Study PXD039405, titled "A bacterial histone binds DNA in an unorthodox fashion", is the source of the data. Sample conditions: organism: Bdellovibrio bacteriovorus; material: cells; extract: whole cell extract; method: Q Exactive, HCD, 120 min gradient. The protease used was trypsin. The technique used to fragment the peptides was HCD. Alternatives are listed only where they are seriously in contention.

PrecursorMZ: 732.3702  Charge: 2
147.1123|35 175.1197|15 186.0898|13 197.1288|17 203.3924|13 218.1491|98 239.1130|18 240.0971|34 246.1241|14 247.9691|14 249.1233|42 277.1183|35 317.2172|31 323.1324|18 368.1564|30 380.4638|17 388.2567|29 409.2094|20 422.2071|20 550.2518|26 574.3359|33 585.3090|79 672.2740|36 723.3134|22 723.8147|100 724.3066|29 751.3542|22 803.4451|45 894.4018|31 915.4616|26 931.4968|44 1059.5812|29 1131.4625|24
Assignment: FEQQQASAWAVAK
Confidence in the match: 0.99
Mods: none
Formula: C66H98N18O20
Precursor mass error: +3.7 ppm
Explained intensity: 44%
Backbone bonds with an ion: 8 of 12
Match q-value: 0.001
Measured neutral mass: 1462.726 Da
What each peak is:
y1 147.1123
y2 218.1491
y3 317.2172
y4 388.2567
y5 574.3359
y8 803.4451
y9 931.4968
b2 277.1183
y11-H2O++ 585.3090
a2 249.1233